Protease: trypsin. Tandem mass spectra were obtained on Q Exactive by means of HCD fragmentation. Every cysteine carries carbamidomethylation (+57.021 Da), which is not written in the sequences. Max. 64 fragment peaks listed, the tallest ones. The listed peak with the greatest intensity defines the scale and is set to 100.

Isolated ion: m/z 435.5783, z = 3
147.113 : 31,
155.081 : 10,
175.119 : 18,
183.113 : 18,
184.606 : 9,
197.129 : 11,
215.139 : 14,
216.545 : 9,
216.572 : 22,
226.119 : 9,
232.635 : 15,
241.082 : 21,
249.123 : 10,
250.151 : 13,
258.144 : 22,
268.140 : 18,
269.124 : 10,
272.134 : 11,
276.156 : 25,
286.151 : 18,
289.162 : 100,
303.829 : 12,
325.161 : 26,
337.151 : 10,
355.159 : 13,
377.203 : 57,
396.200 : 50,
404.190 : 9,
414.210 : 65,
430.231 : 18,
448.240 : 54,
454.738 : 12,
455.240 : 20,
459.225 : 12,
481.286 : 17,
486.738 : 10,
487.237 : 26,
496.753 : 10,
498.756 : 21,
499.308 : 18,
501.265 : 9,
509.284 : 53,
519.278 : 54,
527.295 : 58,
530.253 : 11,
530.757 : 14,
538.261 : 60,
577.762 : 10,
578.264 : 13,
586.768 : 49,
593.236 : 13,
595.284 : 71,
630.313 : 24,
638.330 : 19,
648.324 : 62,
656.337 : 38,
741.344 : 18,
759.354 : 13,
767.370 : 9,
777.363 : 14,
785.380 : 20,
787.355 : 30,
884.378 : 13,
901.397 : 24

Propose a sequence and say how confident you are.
{"RQITETKATQ[+0.9840]K": "near certain, 98%"}

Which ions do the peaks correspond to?
y1 147.113; y2 276.156; y3 377.203; y4 448.240; b4++ 250.151; y2-H2O 258.144; y4-H2O 430.231; b2-NH3 268.140; b4-H2O 481.286

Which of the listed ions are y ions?
y1, y2, y3 and y4.